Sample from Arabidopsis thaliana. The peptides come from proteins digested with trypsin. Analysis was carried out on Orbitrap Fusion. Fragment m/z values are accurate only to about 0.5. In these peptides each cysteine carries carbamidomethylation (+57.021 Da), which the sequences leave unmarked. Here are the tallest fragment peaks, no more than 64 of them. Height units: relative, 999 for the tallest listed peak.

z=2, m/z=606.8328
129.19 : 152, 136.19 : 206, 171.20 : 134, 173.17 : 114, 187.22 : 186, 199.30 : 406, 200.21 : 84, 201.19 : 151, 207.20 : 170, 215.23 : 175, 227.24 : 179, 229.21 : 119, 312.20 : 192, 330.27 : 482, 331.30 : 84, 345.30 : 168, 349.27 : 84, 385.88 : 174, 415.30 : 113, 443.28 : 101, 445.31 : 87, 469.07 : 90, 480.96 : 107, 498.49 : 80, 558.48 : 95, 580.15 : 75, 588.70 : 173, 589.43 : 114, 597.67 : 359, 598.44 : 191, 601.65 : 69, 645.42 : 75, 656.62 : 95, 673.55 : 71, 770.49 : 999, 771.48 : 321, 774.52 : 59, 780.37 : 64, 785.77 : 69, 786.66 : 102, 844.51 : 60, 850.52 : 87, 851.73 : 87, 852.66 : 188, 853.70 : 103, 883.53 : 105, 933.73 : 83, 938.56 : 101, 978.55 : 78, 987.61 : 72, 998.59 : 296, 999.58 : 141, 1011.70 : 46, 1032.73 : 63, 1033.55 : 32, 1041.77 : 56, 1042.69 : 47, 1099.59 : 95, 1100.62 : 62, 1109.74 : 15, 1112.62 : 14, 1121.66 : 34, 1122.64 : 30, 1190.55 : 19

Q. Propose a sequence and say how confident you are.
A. {"ITDLPLDNGVR": 0.99}

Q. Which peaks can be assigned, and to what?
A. 445.31 y4, 673.55 y6, 770.49 y7, 385.88 y7²⁺, 883.53 y8, 998.59 y9, 1099.59 y10, 215.23 b2, 330.27 b3, 443.28 b4, 312.20 b3-H2O, 187.22 a2, 415.30 a4, 597.67 prec-H2O²⁺, 771.48 y7 13C, 999.58 y9 13C, 1100.62 y10 13C

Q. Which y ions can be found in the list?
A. y4, y6, y7, y8, y9 and y10.